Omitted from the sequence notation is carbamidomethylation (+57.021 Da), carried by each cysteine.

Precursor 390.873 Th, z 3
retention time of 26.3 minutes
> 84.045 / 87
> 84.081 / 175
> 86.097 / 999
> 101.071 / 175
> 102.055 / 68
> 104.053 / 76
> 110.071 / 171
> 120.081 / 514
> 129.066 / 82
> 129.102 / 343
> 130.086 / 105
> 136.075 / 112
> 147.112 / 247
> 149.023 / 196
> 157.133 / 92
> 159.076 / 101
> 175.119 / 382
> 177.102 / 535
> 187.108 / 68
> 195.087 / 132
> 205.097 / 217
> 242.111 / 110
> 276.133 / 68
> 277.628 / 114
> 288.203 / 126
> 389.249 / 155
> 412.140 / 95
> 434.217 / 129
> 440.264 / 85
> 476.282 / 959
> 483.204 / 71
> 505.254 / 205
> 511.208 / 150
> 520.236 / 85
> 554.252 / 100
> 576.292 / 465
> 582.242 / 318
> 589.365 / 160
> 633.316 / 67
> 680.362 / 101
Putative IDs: {"GHCGVAISTIR": "99%"}
Formula: C48H83N17O15S; Monoisotopic mass: 1169.5975 Da; Backbone bonds with an ion: 8 of 10; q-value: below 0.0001; Measured neutral mass: 1169.597 Da; Order taken from the database: G1-H2, C3-G4
Ion assignments: 86.097 imm. L/I, 110.071 imm. H, 175.119 y1, 195.087 b2, 288.203 y2, 389.249 y3, 412.140 b4, 476.282 y4, 511.208 b5, 554.252 a6, 582.242 b6, 589.365 y5

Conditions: The sample was prepared from Nasonia vitripennis. The protease here was trypsin. Mass spectrometer: Q Exactive HF.